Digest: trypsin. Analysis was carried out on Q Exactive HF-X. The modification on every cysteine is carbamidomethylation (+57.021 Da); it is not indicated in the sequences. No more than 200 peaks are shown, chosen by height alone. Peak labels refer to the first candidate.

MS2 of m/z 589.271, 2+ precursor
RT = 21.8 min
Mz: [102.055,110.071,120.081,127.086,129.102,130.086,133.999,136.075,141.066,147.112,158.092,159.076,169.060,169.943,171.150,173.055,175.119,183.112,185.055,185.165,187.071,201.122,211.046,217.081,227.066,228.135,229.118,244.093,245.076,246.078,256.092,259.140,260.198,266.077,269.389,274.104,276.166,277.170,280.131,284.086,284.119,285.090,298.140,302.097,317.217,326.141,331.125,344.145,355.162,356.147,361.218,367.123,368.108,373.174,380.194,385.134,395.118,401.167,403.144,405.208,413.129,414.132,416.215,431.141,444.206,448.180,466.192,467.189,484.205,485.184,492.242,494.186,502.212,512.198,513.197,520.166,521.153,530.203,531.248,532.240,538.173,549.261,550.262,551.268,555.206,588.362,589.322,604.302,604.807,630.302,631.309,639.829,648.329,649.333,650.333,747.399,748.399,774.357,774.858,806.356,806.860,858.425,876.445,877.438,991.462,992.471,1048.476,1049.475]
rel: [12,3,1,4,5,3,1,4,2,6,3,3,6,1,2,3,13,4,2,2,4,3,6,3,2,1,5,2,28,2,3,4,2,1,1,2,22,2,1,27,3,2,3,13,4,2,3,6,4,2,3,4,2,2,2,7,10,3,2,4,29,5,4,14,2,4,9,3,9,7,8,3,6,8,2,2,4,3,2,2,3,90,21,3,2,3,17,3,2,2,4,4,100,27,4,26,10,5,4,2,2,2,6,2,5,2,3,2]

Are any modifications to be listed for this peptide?
No reportable modification.

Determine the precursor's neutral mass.
Taking the proton mass 1.00728 off the m/z and then multiplying by 2 gives 1176.527 Da.

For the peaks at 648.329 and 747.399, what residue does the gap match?
The gap amounts to 99.070; the matching residue is valine (V) at residue mass 99.068.

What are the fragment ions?
ion	m/z
a1	102.055
y1-NH3	158.092
a2	159.076
b2-H2O	169.060
GD internal	173.055
y1	175.119
b2	187.071
EV-CO internal	201.122
SE internal	217.081
DE-H2O internal	227.066
EV internal	229.118
DE internal	245.076
DE internal 13C	246.078
y2-NH3	259.140
a3	274.104
y2	276.166
y2 13C	277.170
b3-H2O	284.086
b3-H2O 13C	285.090
b3	302.097
DEV internal	344.145
GDEV internal	401.167
a4	403.144
y3	405.208
b4-H2O	413.129
b4-H2O 13C	414.132
b4	431.141
y4	492.242
a5	502.212
b5-H2O	512.198
b5-H2O 13C	513.197
b5	530.203
y5-H2O	531.248
y5-NH3	532.240
y5	549.261
y5 13C	550.262
y5 13C2	551.268
y6-NH3	631.309
y6	648.329
y6 13C	649.333
y6 13C2	650.333
y7	747.399
y7 13C	748.399
y8-H2O	858.425
y8	876.445
y9	991.462
y9 13C	992.471
y10	1048.476
y10 13C	1049.475

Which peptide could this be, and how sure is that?
EGDEVVGSETR
Match confidence: very high, 99%